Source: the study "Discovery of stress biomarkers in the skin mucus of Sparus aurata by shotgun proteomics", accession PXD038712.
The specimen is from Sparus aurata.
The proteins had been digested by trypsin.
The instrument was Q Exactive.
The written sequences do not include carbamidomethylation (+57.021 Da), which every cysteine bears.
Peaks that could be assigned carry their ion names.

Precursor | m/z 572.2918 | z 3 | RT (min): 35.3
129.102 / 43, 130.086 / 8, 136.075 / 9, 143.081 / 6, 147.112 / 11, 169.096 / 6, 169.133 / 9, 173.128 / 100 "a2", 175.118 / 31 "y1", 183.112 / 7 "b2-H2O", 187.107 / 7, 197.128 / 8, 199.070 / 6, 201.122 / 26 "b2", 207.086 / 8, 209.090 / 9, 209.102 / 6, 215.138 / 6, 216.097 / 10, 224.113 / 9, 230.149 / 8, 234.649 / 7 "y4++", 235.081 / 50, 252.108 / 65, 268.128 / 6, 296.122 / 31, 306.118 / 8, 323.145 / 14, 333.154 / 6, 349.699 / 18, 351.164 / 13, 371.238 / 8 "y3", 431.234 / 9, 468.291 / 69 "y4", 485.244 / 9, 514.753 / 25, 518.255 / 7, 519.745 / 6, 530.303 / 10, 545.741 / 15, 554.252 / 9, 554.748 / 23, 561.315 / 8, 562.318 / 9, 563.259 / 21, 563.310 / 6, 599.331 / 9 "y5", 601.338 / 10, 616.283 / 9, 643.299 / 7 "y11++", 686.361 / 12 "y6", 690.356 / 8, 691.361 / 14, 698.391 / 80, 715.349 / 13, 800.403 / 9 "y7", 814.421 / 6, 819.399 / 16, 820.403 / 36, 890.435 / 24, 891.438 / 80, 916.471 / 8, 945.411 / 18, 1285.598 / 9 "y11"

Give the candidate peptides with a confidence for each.
TVTKPVCENSMPPVR [99%]
Probably co-isolated: NHAEELAAMR (2+), giving b2 252.11, b3 323.15, y5 561.32, y6 690.36, y7 819.40, y8 890.44